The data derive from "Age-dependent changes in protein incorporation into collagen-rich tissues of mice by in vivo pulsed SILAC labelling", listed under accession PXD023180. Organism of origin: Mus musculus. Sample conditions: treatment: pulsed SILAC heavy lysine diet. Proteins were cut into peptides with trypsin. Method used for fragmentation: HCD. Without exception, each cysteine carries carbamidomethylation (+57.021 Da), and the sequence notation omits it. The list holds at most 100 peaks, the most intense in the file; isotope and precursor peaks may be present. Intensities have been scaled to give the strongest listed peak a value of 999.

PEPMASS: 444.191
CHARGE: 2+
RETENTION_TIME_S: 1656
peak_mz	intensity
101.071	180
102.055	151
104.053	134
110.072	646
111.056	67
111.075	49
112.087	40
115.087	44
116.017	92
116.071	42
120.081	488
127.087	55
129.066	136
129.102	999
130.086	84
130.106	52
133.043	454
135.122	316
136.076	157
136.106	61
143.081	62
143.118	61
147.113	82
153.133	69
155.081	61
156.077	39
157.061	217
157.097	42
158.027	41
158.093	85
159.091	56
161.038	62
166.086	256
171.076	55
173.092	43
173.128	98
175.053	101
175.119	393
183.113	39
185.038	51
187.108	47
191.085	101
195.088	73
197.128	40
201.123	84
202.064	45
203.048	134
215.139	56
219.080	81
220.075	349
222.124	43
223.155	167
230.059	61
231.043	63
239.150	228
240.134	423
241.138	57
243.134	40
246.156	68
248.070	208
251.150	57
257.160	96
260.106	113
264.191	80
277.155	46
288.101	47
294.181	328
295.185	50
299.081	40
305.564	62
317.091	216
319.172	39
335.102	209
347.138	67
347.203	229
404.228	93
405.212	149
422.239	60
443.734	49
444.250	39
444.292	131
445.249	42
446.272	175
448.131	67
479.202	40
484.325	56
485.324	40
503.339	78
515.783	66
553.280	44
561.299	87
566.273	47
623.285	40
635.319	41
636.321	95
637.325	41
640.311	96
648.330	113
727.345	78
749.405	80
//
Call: CSSMQKF
Estimated probability: 99%
Modifications: only the fixed ones; Calculated monoisotopic mass: 886.3677 Da; Source protein: Albumin (Alb, P07724); Organism: Mus musculus; Neutral mass: 886.367 Da; Order taken from the database: none
Fragment annotation: 120.081 [immonium F] | 133.043 [a(1)] | 220.075 [a(2)] | 294.181 [y(2)] | 166.086 [y(1)] | 317.091 [b(3)-18] | 335.102 [b(3)] | 248.070 [b(2)] | 101.071 [immonium Q] | 405.212 [y(3)-17] | 104.053 [immonium M] | 640.311 [y(5)] | 404.228 [y(3)-18] | 727.345 [y(6)] | 347.138 [int. SMQ] | 448.131 [b(4)-18] | 230.059 [b(2)-18] | 422.239 [y(3)] | 295.185 [y(2) iso1] | 277.155 [y(2)-17] | 553.280 [y(4)] | 623.285 [y(5)-17]